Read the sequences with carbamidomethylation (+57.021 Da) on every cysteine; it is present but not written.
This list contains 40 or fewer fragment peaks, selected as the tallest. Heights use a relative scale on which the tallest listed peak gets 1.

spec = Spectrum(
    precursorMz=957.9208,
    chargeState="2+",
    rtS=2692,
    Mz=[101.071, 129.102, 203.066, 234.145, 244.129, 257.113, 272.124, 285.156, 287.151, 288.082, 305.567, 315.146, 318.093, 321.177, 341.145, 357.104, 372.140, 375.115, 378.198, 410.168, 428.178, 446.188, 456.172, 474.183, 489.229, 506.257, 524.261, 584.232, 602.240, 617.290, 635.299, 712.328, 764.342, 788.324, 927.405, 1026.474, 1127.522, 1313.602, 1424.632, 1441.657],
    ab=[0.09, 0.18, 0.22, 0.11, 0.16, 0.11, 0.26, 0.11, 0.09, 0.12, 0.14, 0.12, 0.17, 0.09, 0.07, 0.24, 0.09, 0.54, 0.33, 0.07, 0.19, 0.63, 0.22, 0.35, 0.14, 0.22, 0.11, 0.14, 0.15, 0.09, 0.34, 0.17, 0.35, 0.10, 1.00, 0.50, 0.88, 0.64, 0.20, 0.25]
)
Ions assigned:
m/z 234.145: y2
m/z 321.177: y3
m/z 378.198: y4
m/z 506.257: y5
m/z 635.299: y6
m/z 764.342: y7
m/z 927.405: y8
m/z 1026.474: y9
m/z 1127.522: y10
m/z 1313.602: y11
m/z 1441.657: y12
m/z 203.066: b2
m/z 318.093: b3
m/z 375.115: b4
m/z 474.183: b5
m/z 602.240: b6
m/z 788.324: b7
m/z 129.102: y1-H2O
m/z 489.229: y5-NH3
m/z 617.290: y6-H2O
m/z 1424.632: y12-NH3
m/z 712.328: y12-H2O++
m/z 357.104: b4-H2O
m/z 456.172: b5-H2O
m/z 584.232: b6-H2O
m/z 446.188: a5
m/z 272.124: int DGV
m/z 285.156: int GVQ
m/z 287.151: int QW-CO
m/z 288.082: int DDG
m/z 315.146: int QW
m/z 101.071: imm Q
First choice: SDDGVQWTVYEEQGSSK [99%]
Calculated monoisotopic mass: 1913.8279 Da
Precursor error: -0.5 ppm
Bonds covered: 14 of 16
Observed mass: 1913.827 Da

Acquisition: The sample was taken from Mus musculus. The sample: treatment: pulsed SILAC heavy lysine diet. Peptides were produced with trypsin as the protease. How were the ions fragmented? By HCD.